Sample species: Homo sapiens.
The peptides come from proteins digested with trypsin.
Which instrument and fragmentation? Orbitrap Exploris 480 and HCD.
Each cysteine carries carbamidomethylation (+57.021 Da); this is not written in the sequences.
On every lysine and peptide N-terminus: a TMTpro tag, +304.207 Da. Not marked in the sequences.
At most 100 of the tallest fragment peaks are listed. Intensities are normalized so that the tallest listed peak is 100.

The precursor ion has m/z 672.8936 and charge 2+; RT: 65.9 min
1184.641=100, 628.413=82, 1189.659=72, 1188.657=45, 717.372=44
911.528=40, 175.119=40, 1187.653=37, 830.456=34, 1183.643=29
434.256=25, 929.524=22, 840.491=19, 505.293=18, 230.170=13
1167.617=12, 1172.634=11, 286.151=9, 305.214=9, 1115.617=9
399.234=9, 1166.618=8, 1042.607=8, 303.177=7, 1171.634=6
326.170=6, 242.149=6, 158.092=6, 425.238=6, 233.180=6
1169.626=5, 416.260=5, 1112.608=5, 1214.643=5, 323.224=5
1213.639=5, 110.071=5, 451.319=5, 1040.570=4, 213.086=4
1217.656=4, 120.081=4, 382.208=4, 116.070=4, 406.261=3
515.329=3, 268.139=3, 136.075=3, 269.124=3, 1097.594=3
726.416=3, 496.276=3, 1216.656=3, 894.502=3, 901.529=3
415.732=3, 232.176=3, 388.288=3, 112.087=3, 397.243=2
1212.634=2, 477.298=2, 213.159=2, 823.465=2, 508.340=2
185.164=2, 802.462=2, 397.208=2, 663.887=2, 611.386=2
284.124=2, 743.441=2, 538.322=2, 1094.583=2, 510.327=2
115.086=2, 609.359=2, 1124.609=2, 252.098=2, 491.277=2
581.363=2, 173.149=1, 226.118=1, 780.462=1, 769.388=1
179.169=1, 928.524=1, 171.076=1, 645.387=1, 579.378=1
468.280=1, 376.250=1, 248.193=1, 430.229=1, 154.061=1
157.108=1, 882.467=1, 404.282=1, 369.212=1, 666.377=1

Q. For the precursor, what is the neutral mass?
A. 1343.773 Da = 2 × (m/z − 1.00728).

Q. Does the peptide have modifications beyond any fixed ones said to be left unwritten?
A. No.

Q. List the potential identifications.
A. EAPDLVLQR
ID confidence: confident, 99%

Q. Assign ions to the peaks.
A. 628.413 [y5], 717.372 [b4], 911.528 [y8], 175.119 [y1], 830.456 [b5], 434.256 [b1], 929.524 [b6], 840.491 [y7], 505.293 [b2], 286.151 [y2-17], 305.214 [cleaved tag], 399.234 [y3-17], 1042.607 [b7], 303.177 [y2], 326.170 [int. PDL], 242.149 [int. LQ], 158.092 [y1-17], 425.238 [int. PDLV], 416.260 [y3], 213.086 [int. PD], 406.261 [a1], 515.329 [y4], 726.416 [y6-17], 894.502 [y8-17], 901.529 [a6], 112.087 [Imm-R-17], 477.298 [a2], 213.159 [int. LV], 823.465 [y7-17], 185.164 [int. LV-28], 802.462 [a5], 397.208 [int. APDL], 663.887 [prec-18^2+], 611.386 [y5-17], 284.124 [int. APD], 743.441 [y6], 538.322 [int. PDLVL], 157.108 [y1-18], 666.377 [int. PDLVLQ]

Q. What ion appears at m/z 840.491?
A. m/z 840.491 is identified as y7, representing the last 7 residues (PDLVLQR), charge 1+.